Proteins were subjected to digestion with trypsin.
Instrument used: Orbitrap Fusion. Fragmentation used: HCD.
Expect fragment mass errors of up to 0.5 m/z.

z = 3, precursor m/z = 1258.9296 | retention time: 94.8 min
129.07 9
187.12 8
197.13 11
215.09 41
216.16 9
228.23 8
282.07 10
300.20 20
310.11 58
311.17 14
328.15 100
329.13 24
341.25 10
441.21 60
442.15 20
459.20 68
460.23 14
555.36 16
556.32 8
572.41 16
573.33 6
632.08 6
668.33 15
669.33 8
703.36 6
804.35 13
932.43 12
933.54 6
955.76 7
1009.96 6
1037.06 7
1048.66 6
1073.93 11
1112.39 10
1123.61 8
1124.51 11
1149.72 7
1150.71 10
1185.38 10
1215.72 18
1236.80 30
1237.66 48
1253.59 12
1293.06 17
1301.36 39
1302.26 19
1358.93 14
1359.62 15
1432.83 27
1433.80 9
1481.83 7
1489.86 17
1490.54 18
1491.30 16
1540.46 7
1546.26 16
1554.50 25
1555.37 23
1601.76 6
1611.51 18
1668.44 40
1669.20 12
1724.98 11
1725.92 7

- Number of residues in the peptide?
  33 residues.

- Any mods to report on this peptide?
  Yes, it is modified: acetylation on the N-terminus.

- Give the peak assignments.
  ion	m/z
y(1)-H2O	129.07
a(2)	187.12
b(2)-H2O	197.13
b(2)	215.09
a(3)	300.20
b(3)-H2O	310.11
b(3)	328.15
b(4)	441.21
b(4) M+1	442.15
y(5)	459.20
y(5) M+1	460.23
b(5)	555.36
y(6)	572.41
y(6) M+1	573.33
y(12)(2+)	632.08
b(6)	668.33
b(6) M+1	669.33
y(7)	703.36
y(8)	804.35
y(9)	932.43
y(29)(3+)	1112.39
y(20)(2+)	1123.61
y(22)(2+)	1236.80
y(23)(2+)	1301.36
y(24)(2+)	1358.93
y(26)(2+)	1489.86
y(27)(2+)	1554.50
y(28)-H2O(2+)	1601.76

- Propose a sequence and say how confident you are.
  1) (+42.01)-ATLLNLEDFDEPETRPDTSYYNTDKTMLPAGSK - very strong

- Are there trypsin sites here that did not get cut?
  1, after K25.

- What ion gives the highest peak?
  m/z 328.15 is due to b(3), that is, the first 3 residues (ATL), charge 1+.